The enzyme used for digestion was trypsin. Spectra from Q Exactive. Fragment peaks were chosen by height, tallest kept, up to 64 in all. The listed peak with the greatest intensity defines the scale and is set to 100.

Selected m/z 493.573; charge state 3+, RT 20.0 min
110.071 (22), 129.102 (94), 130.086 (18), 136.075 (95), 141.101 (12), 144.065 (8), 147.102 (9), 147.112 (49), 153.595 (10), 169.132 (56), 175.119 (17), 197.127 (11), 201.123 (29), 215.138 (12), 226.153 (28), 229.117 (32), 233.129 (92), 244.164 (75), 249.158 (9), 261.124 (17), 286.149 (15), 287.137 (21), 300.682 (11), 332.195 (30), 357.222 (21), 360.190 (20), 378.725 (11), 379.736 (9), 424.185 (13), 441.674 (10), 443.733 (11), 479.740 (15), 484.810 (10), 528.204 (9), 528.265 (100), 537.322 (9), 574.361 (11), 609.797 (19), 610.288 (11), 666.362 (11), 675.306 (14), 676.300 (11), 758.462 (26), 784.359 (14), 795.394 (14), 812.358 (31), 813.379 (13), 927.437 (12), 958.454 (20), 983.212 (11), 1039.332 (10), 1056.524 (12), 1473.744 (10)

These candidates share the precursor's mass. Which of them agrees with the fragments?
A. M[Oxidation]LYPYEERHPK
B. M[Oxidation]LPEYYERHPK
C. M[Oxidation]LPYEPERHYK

Answer: A
In terms of matched b and y ions, the counts are 9 for A, 6 for B and 4 for C.

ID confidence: 99%
Fragment assignments: immonium H (110.071); y1-18 (129.102); y1-17 (130.086); immonium Y (136.075); y1 (147.112); b2-64 (197.127); y2-18 (226.153); a2 (233.129); y2 (244.164); b2 (261.124); internal ER (286.149); b3-64 (360.190); b3 (424.185); y7^2 (479.740); y8^2 (528.265); y4 (537.322); y9^2 (609.797); y5 (666.362); internal PYEER (675.306); y6 (795.394); y7 (958.454)